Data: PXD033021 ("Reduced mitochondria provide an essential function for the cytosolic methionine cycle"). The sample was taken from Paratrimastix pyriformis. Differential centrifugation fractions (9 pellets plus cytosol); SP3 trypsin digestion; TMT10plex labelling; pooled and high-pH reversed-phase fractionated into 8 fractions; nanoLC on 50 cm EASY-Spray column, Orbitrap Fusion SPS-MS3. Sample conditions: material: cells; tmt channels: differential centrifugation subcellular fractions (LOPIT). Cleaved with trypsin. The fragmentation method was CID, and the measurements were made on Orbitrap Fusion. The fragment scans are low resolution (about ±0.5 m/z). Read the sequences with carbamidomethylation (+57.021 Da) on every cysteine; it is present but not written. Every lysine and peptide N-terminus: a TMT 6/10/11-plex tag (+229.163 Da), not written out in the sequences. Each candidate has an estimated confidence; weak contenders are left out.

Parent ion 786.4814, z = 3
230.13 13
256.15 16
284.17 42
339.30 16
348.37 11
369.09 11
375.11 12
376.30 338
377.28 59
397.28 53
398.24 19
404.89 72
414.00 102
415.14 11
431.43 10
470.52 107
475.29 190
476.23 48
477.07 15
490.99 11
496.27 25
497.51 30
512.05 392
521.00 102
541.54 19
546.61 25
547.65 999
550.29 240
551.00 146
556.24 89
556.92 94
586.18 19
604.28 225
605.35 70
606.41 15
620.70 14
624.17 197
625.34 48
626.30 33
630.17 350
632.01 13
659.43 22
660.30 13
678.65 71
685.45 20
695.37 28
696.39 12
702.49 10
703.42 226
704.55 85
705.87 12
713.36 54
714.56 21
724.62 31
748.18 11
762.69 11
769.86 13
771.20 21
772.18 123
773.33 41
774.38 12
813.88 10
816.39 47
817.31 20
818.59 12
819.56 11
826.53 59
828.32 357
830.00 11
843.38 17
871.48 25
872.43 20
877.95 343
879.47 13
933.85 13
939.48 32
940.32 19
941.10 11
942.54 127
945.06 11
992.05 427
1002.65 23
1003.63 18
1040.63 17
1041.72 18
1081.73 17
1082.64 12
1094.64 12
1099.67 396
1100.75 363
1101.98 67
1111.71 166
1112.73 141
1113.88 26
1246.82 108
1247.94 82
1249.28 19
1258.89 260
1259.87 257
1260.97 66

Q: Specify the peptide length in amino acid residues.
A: 17 amino acid residues.

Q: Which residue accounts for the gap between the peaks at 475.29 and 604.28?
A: The gap comes to 128.99. The residue that fits is glutamate (E), residue mass 129.04.

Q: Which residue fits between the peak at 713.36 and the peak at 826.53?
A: A gap of 113.17 fits leucine or isoleucine (L/I), residue mass 113.08.

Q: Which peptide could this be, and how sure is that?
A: ALPTTLLTAFPWLVEVK, very strong, 99%

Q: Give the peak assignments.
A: 376.30 -> y1+, 377.28 -> y1+ isotope, 414.00 -> b6++ or b2+, 470.52 -> b7++, 475.29 -> y2+, 476.23 -> y2+ isotope, 512.05 -> b8-H2O++, 521.00 -> b8++, 547.65 -> b9-H2O++, 550.29 -> y7++, 556.24 -> b9++, 604.28 -> y3+, 605.35 -> y3+ isotope, 624.17 -> y8++, 630.17 -> b10++, 659.43 -> y9++, 678.65 -> b11++, 695.37 -> b5-H2O+, 696.39 -> b5-H2O+ isotope, 703.42 -> y4+, 704.55 -> y4+ isotope, 713.36 -> b5+, 816.39 -> y5+, 817.31 -> y5+ isotope, 826.53 -> b6+, 828.32 -> b13++, 877.95 -> b14++, 939.48 -> b7+, 940.32 -> b7+ isotope, 942.54 -> b15++, 992.05 -> b16++, 1002.65 -> y6+, 1003.63 -> y6+ isotope, 1099.67 -> y7+, 1111.71 -> b9+, 1112.73 -> b9+ isotope, 1246.82 -> y8+, 1247.94 -> y8+ isotope, 1258.89 -> b10+, 1259.87 -> b10+ isotope

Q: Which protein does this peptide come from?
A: E3 ubiquitin-protein ligase HERC2 (PAPYR_6903, A0ABQ8UH86), residues 1622 to 1638.

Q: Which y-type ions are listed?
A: y1, y2, y3, y4, y5, y6, y7, y8 and y9.

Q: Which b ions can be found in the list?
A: b5, b6, b7, b8, b9, b10, b11, b13, b14, b15 and b16.

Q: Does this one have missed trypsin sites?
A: No missed sites.